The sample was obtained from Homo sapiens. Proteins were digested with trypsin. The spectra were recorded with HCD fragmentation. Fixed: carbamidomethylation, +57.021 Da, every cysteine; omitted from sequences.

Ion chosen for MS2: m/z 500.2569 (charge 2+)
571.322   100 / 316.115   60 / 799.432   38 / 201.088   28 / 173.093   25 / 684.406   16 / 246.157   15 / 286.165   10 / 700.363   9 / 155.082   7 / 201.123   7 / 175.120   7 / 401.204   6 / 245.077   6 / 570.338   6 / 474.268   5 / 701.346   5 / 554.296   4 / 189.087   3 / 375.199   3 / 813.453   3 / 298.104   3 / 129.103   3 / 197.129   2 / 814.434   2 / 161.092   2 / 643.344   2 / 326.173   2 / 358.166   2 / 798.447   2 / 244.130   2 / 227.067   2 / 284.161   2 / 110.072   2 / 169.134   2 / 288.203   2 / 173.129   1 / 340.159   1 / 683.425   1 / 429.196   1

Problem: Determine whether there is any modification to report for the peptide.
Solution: Yes - deamidation on Q7.

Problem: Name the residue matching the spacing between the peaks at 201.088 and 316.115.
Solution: That is a gap of 115.027, so it matches aspartate (D) (residue mass 115.027).

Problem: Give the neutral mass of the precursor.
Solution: A neutral mass of 998.499 Da follows from (m/z − 1.00728) × 2.

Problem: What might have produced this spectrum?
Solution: AEDLPVQ(+0.98)AR
Reliability: good

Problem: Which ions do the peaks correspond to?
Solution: 175.120 is y1 | 246.157 is y2 | 375.199 is y3 | 474.268 is y4 | 571.322 is y5 | 286.165 is y5++ | 684.406 is y6 | 799.432 is y7 | 201.088 is b2 | 316.115 is b3 | 429.196 is b4 | 554.296 is y5-NH3 | 298.104 is b3-H2O | 173.093 is a2 | 401.204 is a4 | 169.134 is int(PV-CO) | 197.129 is int(PV) | 227.067 is int(ED-H2O) | 245.077 is int(ED) | 326.173 is int(DLP)